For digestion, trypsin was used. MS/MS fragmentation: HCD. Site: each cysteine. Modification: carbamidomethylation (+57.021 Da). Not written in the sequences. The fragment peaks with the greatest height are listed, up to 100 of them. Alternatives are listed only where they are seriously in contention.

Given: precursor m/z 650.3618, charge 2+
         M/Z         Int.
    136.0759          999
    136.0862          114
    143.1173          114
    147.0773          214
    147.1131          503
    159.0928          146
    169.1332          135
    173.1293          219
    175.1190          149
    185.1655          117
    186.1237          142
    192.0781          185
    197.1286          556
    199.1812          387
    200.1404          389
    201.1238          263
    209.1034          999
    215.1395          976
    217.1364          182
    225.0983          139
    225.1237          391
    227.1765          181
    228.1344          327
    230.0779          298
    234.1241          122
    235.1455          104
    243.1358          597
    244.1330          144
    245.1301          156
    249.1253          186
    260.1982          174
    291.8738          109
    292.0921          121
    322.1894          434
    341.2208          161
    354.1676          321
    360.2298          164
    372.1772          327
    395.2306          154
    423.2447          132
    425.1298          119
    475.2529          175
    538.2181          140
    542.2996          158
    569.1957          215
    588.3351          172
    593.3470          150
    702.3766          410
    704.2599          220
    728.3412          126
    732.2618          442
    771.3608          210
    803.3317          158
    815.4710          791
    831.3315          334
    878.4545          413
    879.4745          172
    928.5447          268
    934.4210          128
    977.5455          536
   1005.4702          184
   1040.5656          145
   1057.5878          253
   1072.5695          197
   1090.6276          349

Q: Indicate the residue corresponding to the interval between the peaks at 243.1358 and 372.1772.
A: The difference is 129.0414, which corresponds to glutamate (E), residue mass 129.0426.

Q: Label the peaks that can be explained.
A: {"147.1131": "y1", "215.1395": "a2", "225.1237": "b2-H2O", "243.1358": "b2", "341.2208": "internal IIN", "354.1676": "b3-H2O", "360.2298": "y3", "372.1772": "b3", "475.2529": "y4", "588.3351": "y5", "702.3766": "y6", "815.4710": "y7", "928.5447": "y8", "1040.5656": "y9-NH3", "1057.5878": "y9"}

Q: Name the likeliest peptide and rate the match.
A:
- ELEIINIDNVK, probability 0.99
Likely interfering peptide: SHNDDYVLAYDNFTFK/3 at m/z 650.30, with b2 225.0983, y3 395.2306, y4 542.2996, b5 569.1957, b6 732.2618, b7 831.3315, y8 1005.4702